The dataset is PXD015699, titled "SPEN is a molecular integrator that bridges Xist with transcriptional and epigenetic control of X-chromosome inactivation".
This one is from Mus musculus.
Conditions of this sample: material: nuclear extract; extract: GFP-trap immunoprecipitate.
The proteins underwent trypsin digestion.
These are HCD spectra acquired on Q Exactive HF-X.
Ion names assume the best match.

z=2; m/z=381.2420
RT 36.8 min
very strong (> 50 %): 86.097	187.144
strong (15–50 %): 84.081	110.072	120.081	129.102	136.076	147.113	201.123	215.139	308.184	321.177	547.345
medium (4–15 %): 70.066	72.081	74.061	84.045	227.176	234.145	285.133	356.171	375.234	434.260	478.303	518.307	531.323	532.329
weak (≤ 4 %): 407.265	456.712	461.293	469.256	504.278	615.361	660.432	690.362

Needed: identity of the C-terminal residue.
Residue: lysine (K).

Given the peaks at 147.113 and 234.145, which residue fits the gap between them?
The distance between the peaks is 87.032, which fits the residue mass of serine (S), 87.032.

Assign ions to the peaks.
147.113 = y1; 234.145 = y2; 321.177 = y3; 434.260 = y4; 547.345 = y5; 660.432 = y6; 215.139 = b2; 129.102 = y1-H2O; 74.061 = a1; 187.144 = a2; 201.123 = int. LS; 227.176 = int. IL; 84.081 = imm K-NH3; 86.097 = imm L/I

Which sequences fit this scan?
1) TILLSSK: near certain, 98%

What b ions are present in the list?
b2.

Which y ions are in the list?
y1, y2, y3, y4, y5 and y6.

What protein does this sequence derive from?
ATP-dependent RNA helicase DHX33 (Dhx33, Q80VY9), residues 500 to 506 (shared; other genes: 4).